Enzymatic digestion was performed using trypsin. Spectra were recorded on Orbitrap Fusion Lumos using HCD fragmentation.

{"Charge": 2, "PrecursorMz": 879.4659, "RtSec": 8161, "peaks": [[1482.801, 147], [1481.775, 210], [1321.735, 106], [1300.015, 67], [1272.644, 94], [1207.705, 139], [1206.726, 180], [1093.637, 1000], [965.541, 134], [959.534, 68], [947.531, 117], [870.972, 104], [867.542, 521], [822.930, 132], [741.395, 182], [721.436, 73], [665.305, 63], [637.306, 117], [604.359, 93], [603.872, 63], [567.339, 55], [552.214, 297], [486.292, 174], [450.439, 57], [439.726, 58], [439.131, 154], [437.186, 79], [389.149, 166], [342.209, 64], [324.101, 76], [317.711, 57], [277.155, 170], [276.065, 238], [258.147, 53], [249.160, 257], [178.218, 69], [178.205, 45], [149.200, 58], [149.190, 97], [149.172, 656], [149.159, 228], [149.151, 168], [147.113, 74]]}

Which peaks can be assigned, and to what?
147.113 -> y(1); 486.292 -> y(4); 867.542 -> y(7); 1093.637 -> y(9); 1206.726 -> y(10); 603.872 -> y(10)²⁺; 1321.735 -> y(11); 1481.775 -> y(12); 741.395 -> y(12)²⁺; 822.930 -> y(13)²⁺; 277.155 -> b(2); 437.186 -> b(3); 552.214 -> b(4); 665.305 -> b(5); 1272.644 -> b(10); 1482.801 -> b(12); 258.147 -> y(2)-H2O; 249.160 -> a(2); 637.306 -> a(5); 276.065 -> int C(cam)D; 324.101 -> int YC(cam); 389.149 -> int C(cam)DL; 439.131 -> int YC(cam)D; 721.436 -> int PRKPLE

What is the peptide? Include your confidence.
LYC(cam)DLPEPRKPLEK
P(correct): 0.99
Competing matches: -